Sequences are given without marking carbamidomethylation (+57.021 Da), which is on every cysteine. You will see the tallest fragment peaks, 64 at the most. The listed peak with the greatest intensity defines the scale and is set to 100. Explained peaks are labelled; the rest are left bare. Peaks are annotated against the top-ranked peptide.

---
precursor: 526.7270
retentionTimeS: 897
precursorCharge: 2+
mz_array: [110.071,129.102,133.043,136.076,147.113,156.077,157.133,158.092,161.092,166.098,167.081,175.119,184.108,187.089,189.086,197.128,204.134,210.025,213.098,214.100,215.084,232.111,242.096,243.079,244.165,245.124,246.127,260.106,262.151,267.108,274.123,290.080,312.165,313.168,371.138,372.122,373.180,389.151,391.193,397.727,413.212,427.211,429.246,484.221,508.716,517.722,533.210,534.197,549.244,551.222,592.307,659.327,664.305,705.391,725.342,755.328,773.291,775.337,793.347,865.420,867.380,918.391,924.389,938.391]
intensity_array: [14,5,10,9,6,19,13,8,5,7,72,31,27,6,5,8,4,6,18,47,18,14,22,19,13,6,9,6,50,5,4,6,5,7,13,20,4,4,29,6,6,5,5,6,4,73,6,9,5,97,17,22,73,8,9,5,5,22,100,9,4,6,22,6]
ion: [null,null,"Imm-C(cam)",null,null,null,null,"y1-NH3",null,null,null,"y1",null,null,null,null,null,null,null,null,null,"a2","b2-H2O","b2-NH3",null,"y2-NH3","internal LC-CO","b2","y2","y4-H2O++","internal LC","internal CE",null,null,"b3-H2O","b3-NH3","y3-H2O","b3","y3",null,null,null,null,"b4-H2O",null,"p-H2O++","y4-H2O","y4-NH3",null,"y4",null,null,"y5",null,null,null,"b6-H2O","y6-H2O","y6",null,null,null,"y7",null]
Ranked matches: {"QMELCESR": 0.99}
PTMs: only the fixed ones
Molecular formula: C40H69N13O16S2
Mass error: -3.1 ppm
Matched intensity: 61%
Bond coverage: 7 of 7
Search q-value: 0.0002
Order not shown by the fragments: none

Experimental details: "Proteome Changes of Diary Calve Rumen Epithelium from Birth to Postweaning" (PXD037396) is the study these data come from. The sample material stems from Bos taurus. Sample conditions: strain: Holstein; material: rumen epithelium. Digest: trypsin. The measurements used Q Exactive HF as the mass spectrometer and HCD for fragmentation.